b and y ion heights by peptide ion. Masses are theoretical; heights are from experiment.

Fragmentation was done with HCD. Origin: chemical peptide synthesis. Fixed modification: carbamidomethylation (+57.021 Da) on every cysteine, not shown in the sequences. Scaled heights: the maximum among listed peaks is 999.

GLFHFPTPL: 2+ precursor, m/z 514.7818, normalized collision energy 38
132.102 15 y1
171.113 35 b2
229.155 999 y2
318.181 20 b3
330.202 13 y3
350.184 7 b6^2+
356.195 20 y6^2+
455.240 263 b4
574.324 225 y5
602.309 306 b5
699.361 41 b6
800.409 48 b7

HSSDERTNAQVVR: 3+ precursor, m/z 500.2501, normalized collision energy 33
175.119 108 y1
225.098 126 b2
274.187 21 y2
312.130 4 b3
356.654 7 b6^2+
373.256 26 y3
427.157 133 b4
464.199 25 b8^2+
472.275 72 y8^2+
501.314 20 y4
536.797 738 y9^2+
563.747 68 b10^2+
572.352 31 y5
594.310 41 y10^2+
613.281 43 b11^2+
637.826 336 y11^2+
662.816 14 b12^2+
681.342 999 y12^2+
787.442 35 y7

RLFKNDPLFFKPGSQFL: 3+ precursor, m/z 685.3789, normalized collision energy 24
132.102 446 y1
279.170 442 y2
387.716 999 b6^2+
417.261 71 b3
436.243 63 b7^2+
492.785 838 b8^2+
545.356 55 b4
566.319 542 b9^2+
639.853 190 b10^2+
640.856 578 y11^2+
648.335 500 y6
703.901 269 b11^2+
774.426 660 b6
776.430 214 y7
824.454 110 b14^2+
888.483 444 b15^2+
923.499 423 y8
962.017 174 b16^2+
1070.567 459 y9
1280.704 258 y11

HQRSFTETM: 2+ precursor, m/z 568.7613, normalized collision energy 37
150.058 999 y1
251.106 641 y2
255.133 71 b4^2+
266.125 307 b2
328.667 271 b5^2+
379.191 449 b6^2+
422.226 54 b3
443.712 622 b7^2+
494.236 178 b8^2+
509.258 117 b4
656.326 268 b5
757.374 286 b6
871.398 389 y7
886.417 751 b7
999.456 482 y8

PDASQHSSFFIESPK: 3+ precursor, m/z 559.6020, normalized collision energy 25
147.113 216 y1
213.087 339 b2
244.166 253 y2
284.124 109 b3
318.640 480 b6^2+
331.198 179 y3
362.156 493 b7^2+
405.672 215 b8^2+
460.240 334 y4
479.207 188 b9^2+
499.215 129 b5
552.741 119 b10^2+
573.324 205 y5
589.796 184 y10^2+
697.341 236 y12^2+
720.393 322 y6
732.859 739 y13^2+
790.373 999 y14^2+
867.461 150 y7
954.493 278 y8
1041.525 297 y9

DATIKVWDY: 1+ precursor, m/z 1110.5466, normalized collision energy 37
187.071 368 b2
288.119 999 b3
401.203 93 b4
628.366 219 b6